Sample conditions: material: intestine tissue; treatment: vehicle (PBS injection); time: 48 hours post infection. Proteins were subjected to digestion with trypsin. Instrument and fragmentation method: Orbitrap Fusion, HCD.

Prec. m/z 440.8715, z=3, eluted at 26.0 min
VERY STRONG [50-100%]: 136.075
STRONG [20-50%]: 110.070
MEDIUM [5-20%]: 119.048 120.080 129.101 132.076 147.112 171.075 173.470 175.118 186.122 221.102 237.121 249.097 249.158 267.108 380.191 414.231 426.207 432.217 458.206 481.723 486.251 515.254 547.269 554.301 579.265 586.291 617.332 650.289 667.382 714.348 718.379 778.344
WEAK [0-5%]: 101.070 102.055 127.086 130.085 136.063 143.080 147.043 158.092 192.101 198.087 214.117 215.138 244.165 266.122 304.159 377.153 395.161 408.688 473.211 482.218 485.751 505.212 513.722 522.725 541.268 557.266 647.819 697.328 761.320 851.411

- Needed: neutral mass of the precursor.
  Neutral mass: 1319.593 Da; formula: (m/z − 1.00728) × 3.

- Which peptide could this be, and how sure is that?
  1. YLEHQAM[Oxidation]QER - secure, 99%

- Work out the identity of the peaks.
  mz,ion
175.118,y(1)
304.159,y(2)
432.217,y(3)
650.289,y(5)
778.344,y(6)
458.206,y(7)++
522.725,y(8)++
579.265,y(9)++
158.092,y(1)-NH3
515.254,y(4)-CH4SO
586.291,y(5)-CH4SO
714.348,y(6)-CH4SO
761.320,y(6)-NH3
851.411,y(7)-CH4SO
426.207,y(7)-CH4SO++
513.722,y(8)-H2O++
547.269,y(9)-CH4SO++
249.158,a(2)
249.097,EH-H2O internal
266.122,HQ internal
267.108,EH internal
380.191,LEH internal
101.070,Q immonium
102.055,E immonium
110.070,H immonium
136.075,Y immonium

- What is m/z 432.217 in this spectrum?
  At m/z 432.217 the ion is y(3), which denotes the last 3 residues (QER), charge 1+.

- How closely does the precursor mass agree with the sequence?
  With a calculated m/z of 440.8716, the error comes to -0.1 ppm.

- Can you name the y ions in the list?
  y1, y2, y3, y5, y6, y7, y8 and y9.

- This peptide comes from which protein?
  pancreatic elastase (ROHU_002227, A0A498NIE7), residues 20 to 29.